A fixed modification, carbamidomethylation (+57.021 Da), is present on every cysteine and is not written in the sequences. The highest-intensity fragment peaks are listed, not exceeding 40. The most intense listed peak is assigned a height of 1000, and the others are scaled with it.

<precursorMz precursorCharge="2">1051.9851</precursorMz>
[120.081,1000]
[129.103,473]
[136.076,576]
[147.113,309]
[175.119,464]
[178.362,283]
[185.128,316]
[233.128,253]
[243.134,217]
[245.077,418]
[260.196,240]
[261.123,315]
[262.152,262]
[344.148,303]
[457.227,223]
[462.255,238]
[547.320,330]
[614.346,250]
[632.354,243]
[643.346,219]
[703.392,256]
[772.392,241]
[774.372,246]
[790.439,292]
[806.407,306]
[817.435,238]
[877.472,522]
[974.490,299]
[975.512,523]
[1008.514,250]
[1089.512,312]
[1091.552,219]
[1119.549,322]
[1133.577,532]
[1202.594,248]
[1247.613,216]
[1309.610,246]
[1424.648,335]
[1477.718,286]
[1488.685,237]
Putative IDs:
- IAAEMVDSM[Oxidation]MMSGSVSAITR (0.40)
- IAAEMVDSMM[Oxidation]MSGSVSAITR (0.35)
- IAAEM[Oxidation]VDSMMMSGSVSAITR (0.15)
Source protein: Penicillin-binding protein activator LpoB (VC_1894, Q9KQV4)
Position in protein: 45-64
Taxon: Vibrio cholerae
Annotation for the first candidate: y1+ = 175.12, b2+ = 185.13, y5+ = 547.32, y8+ = 790.44, y9+ = 877.47, y10+ = 1008.51, y14-CH4SO+ = 1424.65

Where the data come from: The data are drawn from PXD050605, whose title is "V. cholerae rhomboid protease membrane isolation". Sample organism: Vibrio cholerae O1 biovar El Tor str. N16961. The sample: strain: N16961; material: membrane fraction; fraction: gel band 10. Peptides were produced with trypsin as the protease. Instrument | Orbitrap Fusion Lumos.